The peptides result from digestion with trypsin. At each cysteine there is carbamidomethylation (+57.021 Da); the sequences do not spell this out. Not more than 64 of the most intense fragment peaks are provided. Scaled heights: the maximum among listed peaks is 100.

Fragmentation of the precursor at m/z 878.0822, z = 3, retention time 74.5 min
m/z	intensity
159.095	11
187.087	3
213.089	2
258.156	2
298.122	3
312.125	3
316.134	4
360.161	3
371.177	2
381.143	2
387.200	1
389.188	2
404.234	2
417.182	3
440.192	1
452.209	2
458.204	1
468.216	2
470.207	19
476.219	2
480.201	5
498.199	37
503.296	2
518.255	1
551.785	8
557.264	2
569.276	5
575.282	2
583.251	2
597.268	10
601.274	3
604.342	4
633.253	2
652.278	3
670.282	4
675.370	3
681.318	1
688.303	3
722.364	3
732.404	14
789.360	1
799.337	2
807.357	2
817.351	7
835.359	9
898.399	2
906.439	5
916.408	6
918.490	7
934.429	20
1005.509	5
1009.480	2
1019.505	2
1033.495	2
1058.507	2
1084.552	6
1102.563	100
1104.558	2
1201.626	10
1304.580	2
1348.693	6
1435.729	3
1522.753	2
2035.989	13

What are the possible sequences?
1. [Gln->pyro-Glu]-QAEWVPDFGPSSFVPSWGATVTGAR | 0.99

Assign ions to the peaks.
| m/z | ion |
|---|---|
| 213.09 | internal-PD |
| 312.13 | b3 |
| 387.20 | y4-NH3 |
| 470.21 | a4 |
| 498.20 | b4 |
| 503.30 | y5 |
| 551.79 | y11²⁺ |
| 569.28 | a5 |
| 597.27 | b5 |
| 604.34 | y6 |
| 675.37 | y7 |
| 732.40 | y8 |
| 918.49 | y9 |
| 1005.51 | y10 |
| 1009.48 | y20-H2O²⁺ |
| 1084.55 | y11-H2O |
| 1102.56 | y11 |
| 1201.63 | y12 |
| 1348.69 | y13 |
| 1435.73 | y14 |
| 1522.75 | y15 |
| 2035.99 | y20 |

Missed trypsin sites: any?
No.

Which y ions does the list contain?
y5, y6, y7, y8, y9, y10, y11, y12, y13, y14, y15 and y20.

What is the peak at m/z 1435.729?
m/z 1435.729 is identified as y14, representing the last 14 residues (SFVPSWGATVTGAR), charge 1+.